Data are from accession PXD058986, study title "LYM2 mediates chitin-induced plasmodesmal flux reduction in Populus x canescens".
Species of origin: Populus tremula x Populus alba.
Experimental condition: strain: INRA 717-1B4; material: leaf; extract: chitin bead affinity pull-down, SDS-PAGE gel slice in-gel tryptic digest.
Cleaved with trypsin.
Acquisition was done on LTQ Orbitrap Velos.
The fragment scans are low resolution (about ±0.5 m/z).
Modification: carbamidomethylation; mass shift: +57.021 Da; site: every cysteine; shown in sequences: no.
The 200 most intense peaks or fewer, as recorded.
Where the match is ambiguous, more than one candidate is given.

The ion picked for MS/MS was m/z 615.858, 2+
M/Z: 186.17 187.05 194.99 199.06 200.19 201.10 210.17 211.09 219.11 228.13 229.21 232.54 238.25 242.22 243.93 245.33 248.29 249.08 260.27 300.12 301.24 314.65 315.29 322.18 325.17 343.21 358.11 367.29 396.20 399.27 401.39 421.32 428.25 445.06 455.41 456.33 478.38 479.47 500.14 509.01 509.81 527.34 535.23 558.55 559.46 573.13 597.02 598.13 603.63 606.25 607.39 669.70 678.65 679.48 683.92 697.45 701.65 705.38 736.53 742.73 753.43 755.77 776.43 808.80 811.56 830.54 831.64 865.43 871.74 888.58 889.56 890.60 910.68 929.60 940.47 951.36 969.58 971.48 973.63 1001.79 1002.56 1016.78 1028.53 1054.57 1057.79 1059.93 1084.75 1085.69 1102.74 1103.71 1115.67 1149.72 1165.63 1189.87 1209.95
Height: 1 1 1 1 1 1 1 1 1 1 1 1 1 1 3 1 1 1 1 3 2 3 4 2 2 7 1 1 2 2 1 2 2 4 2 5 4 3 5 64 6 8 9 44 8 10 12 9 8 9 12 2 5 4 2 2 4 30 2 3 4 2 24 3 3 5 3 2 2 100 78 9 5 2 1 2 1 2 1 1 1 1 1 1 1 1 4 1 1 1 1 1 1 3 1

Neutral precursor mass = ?
1229.701 Da. Working: subtract the proton mass 1.00728 from the m/z, then multiply by 2.

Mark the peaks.
y4 (478.38), y8 (888.58), y8++ (445.06), y9++ +K (509.01), y10++ +V (558.55), b3 +DVK (343.21), b7 (753.43), b10 +FAL (1084.75), b3-H2O (325.17), b7-NH3 (736.53), a3 (315.29), b10 isotope (1085.69)

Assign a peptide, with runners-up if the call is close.
- DVKPIAEFALK (high)